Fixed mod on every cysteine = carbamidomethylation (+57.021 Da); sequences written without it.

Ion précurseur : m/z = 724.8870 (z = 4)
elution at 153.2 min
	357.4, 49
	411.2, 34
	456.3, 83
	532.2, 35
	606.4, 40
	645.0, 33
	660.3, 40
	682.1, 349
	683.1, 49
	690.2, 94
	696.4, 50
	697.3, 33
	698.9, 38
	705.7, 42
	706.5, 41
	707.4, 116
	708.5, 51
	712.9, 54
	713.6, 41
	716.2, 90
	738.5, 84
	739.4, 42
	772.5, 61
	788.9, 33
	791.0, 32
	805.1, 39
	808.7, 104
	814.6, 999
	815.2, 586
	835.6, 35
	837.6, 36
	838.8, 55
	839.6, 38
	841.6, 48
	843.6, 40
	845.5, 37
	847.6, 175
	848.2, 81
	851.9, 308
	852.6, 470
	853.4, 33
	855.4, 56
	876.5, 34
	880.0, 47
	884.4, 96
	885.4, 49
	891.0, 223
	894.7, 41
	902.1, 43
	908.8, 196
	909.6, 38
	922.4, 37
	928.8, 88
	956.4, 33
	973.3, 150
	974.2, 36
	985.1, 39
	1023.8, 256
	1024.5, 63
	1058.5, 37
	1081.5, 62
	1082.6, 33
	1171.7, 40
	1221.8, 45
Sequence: INEVPANITELPNLEHLNLFNNHIK
Estimated confidence: 0.90
Modifications: none | Theoretical neutral mass: 2895.5243 Da | Precursor mass error: -1.9 ppm | Bonds covered: 10 of 24 | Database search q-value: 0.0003 | Observed mass: 2895.519 Da | Residues the ladder does not order: N2-E3, P5-N7, P12-L14, E15-L19, F20-K25
Peak labels:
	357.4, 49 b3
	411.2, 34 n/a
	456.3, 83 b4
	532.2, 35 n/a
	606.4, 40 n/a
	645.0, 33 n/a
	660.3, 40 n/a
	682.1, 349 n/a
	683.1, 49 n/a
	690.2, 94 y11^2+
	696.4, 50 n/a
	697.3, 33 n/a
	698.9, 38 n/a
	705.7, 42 n/a
	706.5, 41 n/a
	707.4, 116 n/a
	708.5, 51 n/a
	712.9, 54 n/a
	713.6, 41 n/a
	716.2, 90 n/a
	738.5, 84 b7
	739.4, 42 b7 13C
	772.5, 61 y6
	788.9, 33 n/a
	791.0, 32 n/a
	805.1, 39 n/a
	808.7, 104 y21-H2O^3+
	814.6, 999 y21^3+
	815.2, 586 n/a
	835.6, 35 n/a
	837.6, 36 n/a
	838.8, 55 n/a
	839.6, 38 n/a
	841.6, 48 n/a
	843.6, 40 n/a
	845.5, 37 n/a
	847.6, 175 y22^3+
	848.2, 81 n/a
	851.9, 308 y14^2+
	852.6, 470 n/a
	853.4, 33 n/a
	855.4, 56 n/a
	876.5, 34 n/a
	880.0, 47 n/a
	884.4, 96 b16-H2O^2+ or b16-NH3^2+
	885.4, 49 n/a
	891.0, 223 n/a
	894.7, 41 n/a
	902.1, 43 n/a
	908.8, 196 y15^2+
	909.6, 38 n/a
	922.4, 37 n/a
	928.8, 88 y24^3+
	956.4, 33 n/a
	973.3, 150 y16^2+
	974.2, 36 n/a
	985.1, 39 n/a
	1023.8, 256 y17^2+
	1024.5, 63 n/a
	1058.5, 37 n/a
	1081.5, 62 n/a
	1082.6, 33 n/a
	1171.7, 40 n/a
	1221.8, 45 n/a

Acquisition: Sampled organism(s): Magallana gigas. Sample conditions: material: gill mitochondria; extract: phosphoprotein-enriched mitochondrial proteins. Proteolysis was carried out with trypsin. The spectra were recorded with CID fragmentation. Fragment masses are of low resolution, good to about 0.5 m/z.